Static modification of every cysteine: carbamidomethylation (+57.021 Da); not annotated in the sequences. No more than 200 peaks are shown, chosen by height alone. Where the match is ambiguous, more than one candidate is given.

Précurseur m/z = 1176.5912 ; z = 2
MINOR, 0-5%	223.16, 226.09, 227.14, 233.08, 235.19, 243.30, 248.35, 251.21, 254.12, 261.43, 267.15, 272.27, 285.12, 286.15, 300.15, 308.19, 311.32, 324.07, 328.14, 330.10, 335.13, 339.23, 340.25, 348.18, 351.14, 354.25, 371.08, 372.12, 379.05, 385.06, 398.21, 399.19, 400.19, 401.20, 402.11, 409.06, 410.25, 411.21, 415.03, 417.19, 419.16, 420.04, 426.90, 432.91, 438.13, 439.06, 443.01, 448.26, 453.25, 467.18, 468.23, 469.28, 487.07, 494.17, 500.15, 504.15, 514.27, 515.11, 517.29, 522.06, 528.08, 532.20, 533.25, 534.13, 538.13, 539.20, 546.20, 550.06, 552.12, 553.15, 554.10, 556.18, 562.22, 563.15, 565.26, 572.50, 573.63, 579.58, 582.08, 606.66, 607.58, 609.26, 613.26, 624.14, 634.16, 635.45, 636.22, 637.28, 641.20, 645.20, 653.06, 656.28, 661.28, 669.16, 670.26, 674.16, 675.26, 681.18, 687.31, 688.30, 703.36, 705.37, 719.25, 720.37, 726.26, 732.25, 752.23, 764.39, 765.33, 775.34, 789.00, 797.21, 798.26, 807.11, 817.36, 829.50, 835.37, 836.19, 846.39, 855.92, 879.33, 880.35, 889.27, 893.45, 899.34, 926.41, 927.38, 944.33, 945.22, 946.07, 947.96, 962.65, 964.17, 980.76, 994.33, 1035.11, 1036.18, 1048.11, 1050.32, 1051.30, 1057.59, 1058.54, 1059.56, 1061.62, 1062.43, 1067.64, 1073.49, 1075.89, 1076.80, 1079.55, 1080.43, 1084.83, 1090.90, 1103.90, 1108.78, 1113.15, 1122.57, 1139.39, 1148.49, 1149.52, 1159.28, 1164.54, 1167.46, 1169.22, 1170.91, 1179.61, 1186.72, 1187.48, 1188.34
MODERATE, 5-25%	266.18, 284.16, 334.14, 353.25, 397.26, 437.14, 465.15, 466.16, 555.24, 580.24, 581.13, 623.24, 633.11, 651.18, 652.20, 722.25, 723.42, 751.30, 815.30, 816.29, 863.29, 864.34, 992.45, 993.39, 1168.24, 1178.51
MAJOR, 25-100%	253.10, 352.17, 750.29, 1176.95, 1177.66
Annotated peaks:
253.10	b2
352.17	b3
750.29	b7
815.30	y7
651.18	b6
465.15	b4
284.16	y2
580.24	b5
751.30	b7 13C
334.14	b3-H2O
863.29	b8
992.45	b9
652.20	b6 13C
581.13	b5 13C
397.26	y3
993.39	b9 13C
437.14	a4
623.24	a6
266.18	y2-H2O
555.24	y5
722.25	a7
353.25	b3 13C
466.16	b4 13C
633.11	b6-H2O
468.23	y4
1057.59	y9
562.22	b5-H2O
944.33	y8
1079.55	b10
732.25	b7-H2O
556.18	y5 13C
324.07	a3
1080.43	b10 13C
945.22	y8 13C
398.21	y3 13C
634.16	b6-H2O 13C
563.15	b5-H2O 13C
469.28	y4 13C
Hits: {"HDVIDAVLESSELEPYSALHK": "99%"}
Mods: none
Share of listed intensity explained: 45%
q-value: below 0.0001
Residues the ladder does not order: H1-D2, S11-E12, P15-Y16, H20-K21

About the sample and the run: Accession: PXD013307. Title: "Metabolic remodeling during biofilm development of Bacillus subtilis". Sample: Bacillus subtilis subsp. subtilis NCIB 3610 = ATCC 6051 = DSM 10. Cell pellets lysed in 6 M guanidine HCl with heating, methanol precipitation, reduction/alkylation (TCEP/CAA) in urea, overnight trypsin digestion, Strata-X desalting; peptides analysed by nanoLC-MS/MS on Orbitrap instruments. Sample conditions: strain: NCIB 3610; material: pellicle biofilm cells; time: 28 h. Protease used: trypsin. Fragmentation type: HCD. Low-resolution MS/MS; allow 0.5 m/z on fragment masses.